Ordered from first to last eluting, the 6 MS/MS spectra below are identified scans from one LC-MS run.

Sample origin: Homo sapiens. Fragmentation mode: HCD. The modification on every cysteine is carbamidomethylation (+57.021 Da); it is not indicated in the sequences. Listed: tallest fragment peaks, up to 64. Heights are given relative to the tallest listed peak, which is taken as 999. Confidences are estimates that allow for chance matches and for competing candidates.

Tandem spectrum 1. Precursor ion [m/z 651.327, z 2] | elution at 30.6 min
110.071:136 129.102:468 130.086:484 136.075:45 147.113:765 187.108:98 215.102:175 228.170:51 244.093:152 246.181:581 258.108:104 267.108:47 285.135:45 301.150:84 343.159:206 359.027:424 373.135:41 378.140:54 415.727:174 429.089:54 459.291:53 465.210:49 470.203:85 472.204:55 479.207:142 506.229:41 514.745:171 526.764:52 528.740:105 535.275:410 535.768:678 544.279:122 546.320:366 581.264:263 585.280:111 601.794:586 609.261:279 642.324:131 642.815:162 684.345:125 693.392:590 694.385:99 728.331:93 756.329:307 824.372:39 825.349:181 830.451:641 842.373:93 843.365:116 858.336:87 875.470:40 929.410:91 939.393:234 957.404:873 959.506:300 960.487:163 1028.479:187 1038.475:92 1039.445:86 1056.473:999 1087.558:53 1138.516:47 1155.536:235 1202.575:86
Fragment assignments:
y1+ +K	147.113
y2+ +V	246.181
y4+ +NV	459.291
y5+ +S	546.320
y6+ +F	693.392
y7+ +H	830.451
y7++	415.727
y9+ +QE	1087.558
y9++	544.279
y10+ +D	1202.575
y10++	601.794
b2+ +VD	215.102
b3+ +Q	343.159
b4+ +E	472.204
b5+ +H	609.261
b6+ +F	756.329
b7+ +S	843.365
b8+ +N	957.404
b8++	479.207
b9+ +V	1056.473
b9++	528.740
b10+ +V	1155.536
y1-H2O+	129.102
y1-NH3+	130.086
y2-H2O+	228.170
y9-H2O++	535.275
y9-NH3++	535.768
b7-H2O+	825.349
b8-H2O+	939.393
b8-H2O++	470.203
b9-NH3+	1039.445
b10-NH3+	1138.516
a2+	187.108
a5+	581.264
a6+	728.331
a8+	929.410
a9+	1028.479
parent-H2O++	642.324
parent-NH3++	642.815
internal-DQ	244.093
internal-QE	258.108
internal-EH	267.108
internal-HF	285.135
internal-SNV	301.150
internal-DQE	373.135
Imm-H	110.071
Call: VDQEHFSNVVK, 99%
Chemical formula: C57H88N16O19
Calculated monoisotopic mass: 1300.6412 Da
Share of listed intensity explained: 85%
Order taken from the database: none

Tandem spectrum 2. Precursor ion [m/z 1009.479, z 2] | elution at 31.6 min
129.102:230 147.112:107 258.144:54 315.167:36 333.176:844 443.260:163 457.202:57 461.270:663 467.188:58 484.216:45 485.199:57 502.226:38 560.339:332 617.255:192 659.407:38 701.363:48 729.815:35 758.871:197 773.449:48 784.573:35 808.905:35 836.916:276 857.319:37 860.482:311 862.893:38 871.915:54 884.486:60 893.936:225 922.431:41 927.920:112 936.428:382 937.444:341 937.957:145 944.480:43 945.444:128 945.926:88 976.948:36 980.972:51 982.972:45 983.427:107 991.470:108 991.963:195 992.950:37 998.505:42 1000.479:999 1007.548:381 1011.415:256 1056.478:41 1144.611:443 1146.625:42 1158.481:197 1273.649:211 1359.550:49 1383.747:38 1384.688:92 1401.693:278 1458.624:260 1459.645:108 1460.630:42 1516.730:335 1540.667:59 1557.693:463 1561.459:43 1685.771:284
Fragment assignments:
y1+ +K	147.112
y3+ +GE	333.176
y4+ +K	461.270
y5+ +V	560.339
y6+ +V	659.407
y7+ +N	773.449
y8+ +S	860.482
y9+ +F	1007.548
y10+ +H	1144.611
y11+ +E	1273.649
y12+ +Q	1401.693
y12++	701.363
y13+ +D	1516.730
y13++	758.871
y15++ +GV	836.916
y16++ +N	893.936
y17++ +S	937.444
y18++ +S	980.972
b6+	502.226
b7+ +D	617.255
b10+ +QEH	1011.415
b11+ +F	1158.481
b13+ +SN	1359.550
b14+ +V	1458.624
b14++	729.815
b15+ +V	1557.693
b16+ +K	1685.771
b17++ +G	871.915
b18++ +E	936.428
y1-H2O+	129.102
y2-H2O+	258.144
y3-H2O+	315.167
y4-H2O+	443.260
y12-NH3+	1384.688
b6-H2O+	484.216
b6-NH3+	485.199
b9-NH3+	857.319
b15-NH3+	1540.667
b17-H2O++	862.893
b18-NH3++	927.920
parent-H2O++	1000.479
Call: GSSNGVDQEHFSNVVKGEK, 99%
Chemical formula: C84H132N26O32
Calculated monoisotopic mass: 2016.9501 Da
Share of listed intensity explained: 85%
Order taken from the database: G5-V6

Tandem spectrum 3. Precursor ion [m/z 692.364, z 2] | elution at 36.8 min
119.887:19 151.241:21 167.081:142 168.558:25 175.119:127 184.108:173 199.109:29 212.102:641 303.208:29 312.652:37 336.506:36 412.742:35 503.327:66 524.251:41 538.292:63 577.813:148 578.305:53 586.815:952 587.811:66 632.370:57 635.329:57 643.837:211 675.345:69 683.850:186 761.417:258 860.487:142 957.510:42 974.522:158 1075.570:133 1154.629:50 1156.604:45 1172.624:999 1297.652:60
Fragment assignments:
y1+ +R	175.119
y2+ +K	303.208
y4+ +SL	503.327
y5+ +E	632.370
y6+ +E	761.417
y7+ +V	860.487
y8+ +N	974.522
y9+ +T	1075.570
y9++	538.292
y10+ +P	1172.624
y10++	586.815
y11++ +N	643.837
b2+ +PN	212.102
b5+ +PTN	524.251
y8-NH3+	957.510
y10-H2O+	1154.629
y10-H2O++	577.813
y10-NH3++	578.305
y11-NH3++	635.329
a2+	184.108
parent-NH3++	683.850
internal-PT	199.109
Call: PNPTNVEESLKR, 99%
Chemical formula: C58H98N18O21
Calculated monoisotopic mass: 1382.7154 Da
Share of listed intensity explained: 89%
Order taken from the database: S9-L10

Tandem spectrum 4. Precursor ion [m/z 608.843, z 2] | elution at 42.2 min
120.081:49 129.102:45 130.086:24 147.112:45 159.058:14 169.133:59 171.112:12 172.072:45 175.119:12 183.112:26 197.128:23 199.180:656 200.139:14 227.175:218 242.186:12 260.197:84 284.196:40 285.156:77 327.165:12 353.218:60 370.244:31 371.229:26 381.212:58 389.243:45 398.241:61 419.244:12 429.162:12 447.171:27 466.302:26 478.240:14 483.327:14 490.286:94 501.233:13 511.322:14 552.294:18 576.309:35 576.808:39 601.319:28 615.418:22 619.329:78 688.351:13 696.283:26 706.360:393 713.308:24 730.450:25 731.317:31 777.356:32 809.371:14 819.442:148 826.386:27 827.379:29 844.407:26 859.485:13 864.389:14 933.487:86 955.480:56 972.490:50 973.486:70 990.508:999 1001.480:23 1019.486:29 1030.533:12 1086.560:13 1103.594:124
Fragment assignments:
y1+ +K	147.112
y2+ +L	260.197
y3+ +E	389.243
y4+ +T	490.286
y5+ +E	619.329
y6+ +S	706.360
y7+ +L	819.442
y8+ +N	933.487
y9+ +G	990.508
y10+ +L	1103.594
y10++	552.294
b2+ +LL	227.175
b3+ +G	284.196
b4+ +N	398.241
b5+ +L	511.322
y1-H2O+	129.102
y1-NH3+	130.086
y2-H2O+	242.186
y3-H2O+	371.229
y5-H2O+	601.319
y6-H2O+	688.351
y9-H2O+	972.490
y9-NH3+	973.486
y10-NH3+	1086.560
b4-NH3+	381.212
a2+	199.180
a4+	370.244
a5+	483.327
internal-LG	171.112
internal-GN	172.072
internal-LGN	285.156
internal-SETE	447.171
Call: LLGNLSETELK, 99%
Chemical formula: C53H93N13O19
Calculated monoisotopic mass: 1215.6711 Da
Share of listed intensity explained: 82%
Order taken from the database: none

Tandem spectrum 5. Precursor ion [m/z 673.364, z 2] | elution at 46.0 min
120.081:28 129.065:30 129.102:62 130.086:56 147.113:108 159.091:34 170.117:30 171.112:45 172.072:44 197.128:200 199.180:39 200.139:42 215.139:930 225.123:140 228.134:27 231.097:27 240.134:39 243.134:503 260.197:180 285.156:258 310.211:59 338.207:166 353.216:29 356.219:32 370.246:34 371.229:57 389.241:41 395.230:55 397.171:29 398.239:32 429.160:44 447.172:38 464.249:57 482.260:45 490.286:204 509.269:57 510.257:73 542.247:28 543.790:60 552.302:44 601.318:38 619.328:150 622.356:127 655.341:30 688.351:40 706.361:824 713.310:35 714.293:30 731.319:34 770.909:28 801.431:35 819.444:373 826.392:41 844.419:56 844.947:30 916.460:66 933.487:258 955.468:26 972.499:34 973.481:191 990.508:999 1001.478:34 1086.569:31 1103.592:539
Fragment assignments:
y1+ +K	147.113
y2+ +L	260.197
y3+ +E	389.241
y4+ +T	490.286
y5+ +E	619.328
y6+ +S	706.361
y7+ +L	819.444
y8+ +N	933.487
y9+ +G	990.508
y10+ +L	1103.592
y10++	552.302
b2+ +EL	243.134
b3+ +L	356.219
y1-H2O+	129.102
y1-NH3+	130.086
y3-H2O+	371.229
y5-H2O+	601.318
y6-H2O+	688.351
y7-H2O+	801.431
y8-NH3+	916.460
y9-H2O+	972.499
y9-NH3+	973.481
y10-NH3+	1086.569
y10-NH3++	543.790
b2-H2O+	225.123
b3-H2O+	338.207
b4-H2O+	395.230
b5-H2O+	509.269
b5-NH3+	510.257
b6-H2O+	622.356
a2+	215.139
internal-LG	171.112
internal-GN	172.072
internal-NL-CO	200.139
internal-NL	228.134
internal-ET	231.097
internal-LGN	285.156
internal-LLGN	398.239
internal-SETE	447.172
Call: ELLGNLSETELK, 99%
Chemical formula: C58H100N14O22
Calculated monoisotopic mass: 1344.7137 Da
Share of listed intensity explained: 87%
Order taken from the database: E1-L2

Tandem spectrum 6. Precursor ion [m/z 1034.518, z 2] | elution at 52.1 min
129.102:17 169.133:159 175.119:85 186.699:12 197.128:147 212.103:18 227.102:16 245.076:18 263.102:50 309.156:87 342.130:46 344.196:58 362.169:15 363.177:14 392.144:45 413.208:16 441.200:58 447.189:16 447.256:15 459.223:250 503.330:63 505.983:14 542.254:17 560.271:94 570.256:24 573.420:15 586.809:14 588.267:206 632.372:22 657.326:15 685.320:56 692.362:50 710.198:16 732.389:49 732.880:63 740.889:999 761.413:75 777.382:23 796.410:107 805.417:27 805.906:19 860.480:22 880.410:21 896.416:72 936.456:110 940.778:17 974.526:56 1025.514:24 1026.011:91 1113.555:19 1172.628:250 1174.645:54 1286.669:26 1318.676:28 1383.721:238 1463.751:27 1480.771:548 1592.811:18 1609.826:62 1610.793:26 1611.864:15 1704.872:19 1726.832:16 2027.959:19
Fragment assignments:
y1+ +R	175.119
y4+ +SLK	503.330
y5+ +E	632.372
y6+ +E	761.413
y7+ +V	860.480
y8+ +N	974.526
y10+ +PT	1172.628
y11+ +N	1286.669
y12+ +P	1383.721
y12++	692.362
y13+ +P	1480.771
y13++	740.889
y14+ +E	1609.826
y14++	805.417
y16++ +FD	936.456
b2+ +PV	197.128
b3+ +F	344.196
b4+ +D	459.223
b5+ +E	588.267
b6+ +P	685.320
b8+ +PN	896.416
y13-NH3+	1463.751
y14-H2O++	796.410
b5-H2O+	570.256
a2+	169.133
a5+	560.271
a6+	657.326
parent-H2O++	1025.514
parent-NH3++	1026.011
internal-PN	212.103
internal-EP	227.102
internal-DE	245.076
internal-FD	263.102
internal-PPN	309.156
internal-DEP	342.130
internal-VFD	362.169
internal-FDE	392.144
Call: PVFDEPPNPTNVEESLKR, 99%
Chemical formula: C91H142N24O31
Calculated monoisotopic mass: 2067.0273 Da
Share of listed intensity explained: 87%
Order taken from the database: P1-V2, P9-T10, S15-K17